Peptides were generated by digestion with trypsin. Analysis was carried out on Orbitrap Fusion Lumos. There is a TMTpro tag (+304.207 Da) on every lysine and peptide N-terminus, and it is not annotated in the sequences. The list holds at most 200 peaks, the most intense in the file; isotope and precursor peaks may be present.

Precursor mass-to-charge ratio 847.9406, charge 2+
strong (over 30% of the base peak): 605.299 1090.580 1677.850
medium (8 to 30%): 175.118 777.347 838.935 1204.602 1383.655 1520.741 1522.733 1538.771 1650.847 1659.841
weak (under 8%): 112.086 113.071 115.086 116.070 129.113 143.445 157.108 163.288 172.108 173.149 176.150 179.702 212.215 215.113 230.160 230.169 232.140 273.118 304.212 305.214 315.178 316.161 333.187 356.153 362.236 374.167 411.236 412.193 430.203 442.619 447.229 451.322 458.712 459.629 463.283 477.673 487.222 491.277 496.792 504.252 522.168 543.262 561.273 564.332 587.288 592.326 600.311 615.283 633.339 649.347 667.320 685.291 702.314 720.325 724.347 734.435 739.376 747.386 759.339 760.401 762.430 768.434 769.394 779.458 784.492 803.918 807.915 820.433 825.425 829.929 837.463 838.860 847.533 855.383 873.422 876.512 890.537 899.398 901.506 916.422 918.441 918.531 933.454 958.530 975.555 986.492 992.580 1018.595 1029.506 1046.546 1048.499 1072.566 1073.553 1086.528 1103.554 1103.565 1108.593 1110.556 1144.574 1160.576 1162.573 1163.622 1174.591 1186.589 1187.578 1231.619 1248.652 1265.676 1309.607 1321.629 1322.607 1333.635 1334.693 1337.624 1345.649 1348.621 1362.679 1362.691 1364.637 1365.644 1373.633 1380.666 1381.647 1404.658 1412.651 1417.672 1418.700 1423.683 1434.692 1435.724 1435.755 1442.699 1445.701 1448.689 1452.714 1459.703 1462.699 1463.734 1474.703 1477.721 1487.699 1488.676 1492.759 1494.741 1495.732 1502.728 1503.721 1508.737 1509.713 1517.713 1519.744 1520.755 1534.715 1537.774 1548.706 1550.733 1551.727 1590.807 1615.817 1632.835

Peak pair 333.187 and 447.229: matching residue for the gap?
The observed gap, 114.042, agrees with the residue mass of asparagine (N), 114.043.

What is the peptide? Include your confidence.
GETGLRGDTGNTGR (0.99)

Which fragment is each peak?
112.09 → imm. R-NH3
129.11 → imm. R
157.11 → y1-H2O
175.12 → y1
215.11 → y2-NH3
232.14 → y2
273.12 → int TGN
305.21 → tag ion
315.18 → y3-H2O
316.16 → y3-NH3
333.19 → y3
362.24 → b1
374.17 → int TGNT
430.20 → y4-NH3
447.23 → y4
458.71 → y9-NH3^2
463.28 → a2
487.22 → y5-NH3
491.28 → b2
504.25 → y5
564.33 → a3
587.29 → y6-H2O
592.33 → b3
605.30 → y6
649.35 → b4
667.32 → y13^2
702.31 → y7-H2O
720.33 → y7
734.44 → a5
759.34 → y8-H2O
762.43 → b5
777.35 → y8
838.94 → prec-H2O^2
890.54 → a6
901.51 → b6-NH3
916.42 → y9-NH3
918.53 → b6
933.45 → y9
958.53 → b7-NH3
975.56 → b7
1029.51 → y10-NH3
1072.57 → b8-H2O
1073.55 → b8-NH3
1086.53 → y11-NH3
1090.58 → b8
1103.55 → y11
1174.59 → b9-NH3
1186.59 → y12-H2O
1187.58 → y12-NH3
1204.60 → y12
1231.62 → b10-NH3
1248.65 → b10
1333.64 → y13
1334.69 → a11
1362.68 → b11
1463.73 → b12
1492.76 → a13
1503.72 → b13-NH3
1520.76 → b13

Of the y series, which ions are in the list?
y1, y2, y3, y4, y5, y6, y7, y8, y9, y11, y12 and y13.

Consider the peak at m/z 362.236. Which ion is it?
The ion b1 accounts for m/z 362.236: the first residue (G), charge 1+.